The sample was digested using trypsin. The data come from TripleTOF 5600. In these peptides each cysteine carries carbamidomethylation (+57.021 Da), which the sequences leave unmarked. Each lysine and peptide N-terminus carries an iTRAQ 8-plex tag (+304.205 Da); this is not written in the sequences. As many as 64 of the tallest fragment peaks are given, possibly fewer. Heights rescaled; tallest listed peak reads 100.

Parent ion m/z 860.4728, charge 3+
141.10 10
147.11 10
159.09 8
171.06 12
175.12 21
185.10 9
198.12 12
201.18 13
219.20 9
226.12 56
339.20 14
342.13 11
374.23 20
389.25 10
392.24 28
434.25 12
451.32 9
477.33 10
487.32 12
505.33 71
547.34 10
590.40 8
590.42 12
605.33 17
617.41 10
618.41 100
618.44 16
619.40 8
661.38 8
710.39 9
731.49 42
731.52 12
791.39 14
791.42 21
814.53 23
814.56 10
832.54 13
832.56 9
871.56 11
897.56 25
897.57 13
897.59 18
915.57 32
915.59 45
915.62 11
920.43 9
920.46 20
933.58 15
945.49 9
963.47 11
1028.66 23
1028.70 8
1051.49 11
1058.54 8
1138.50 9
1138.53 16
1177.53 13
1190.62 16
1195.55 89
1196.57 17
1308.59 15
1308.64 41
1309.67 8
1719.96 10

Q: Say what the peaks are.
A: {"175.12": "y1 +R", "389.25": "y3 +TL", "605.33": "y5 +SE", "791.39": "y6 +W", "920.43": "y7 +E", "1051.49": "y8 +M", "1138.53": "y9 +S", "1195.55": "y10 +G", "1308.64": "y11 +I", "392.24": "b1 +S", "505.33": "b2 +L", "618.41": "b3 +L", "731.49": "b4 +L", "832.54": "b5 +T", "933.58": "b6 +T", "1177.53": "y10-H2O", "487.32": "b2-H2O", "814.53": "b5-H2O", "915.59": "b6-H2O", "1028.66": "b7-H2O", "477.33": "a2", "590.42": "a3", "198.12": "PQ-CO internal", "226.12": "PQ internal", "159.09": "Imm-W"}

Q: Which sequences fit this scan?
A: SLLLTTIPQIGSMEWSETLR
Confidence: confident, 99%
Next best: -

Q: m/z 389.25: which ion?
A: The signal at m/z 389.25 is annotated y3: the last 3 residues (TLR), charge 1+.

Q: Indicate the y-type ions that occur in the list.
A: y1, y3, y5, y6, y7, y8, y9, y10 and y11.

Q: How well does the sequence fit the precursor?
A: The theoretical value, m/z 860.4734, yields a relative error of -0.7 ppm.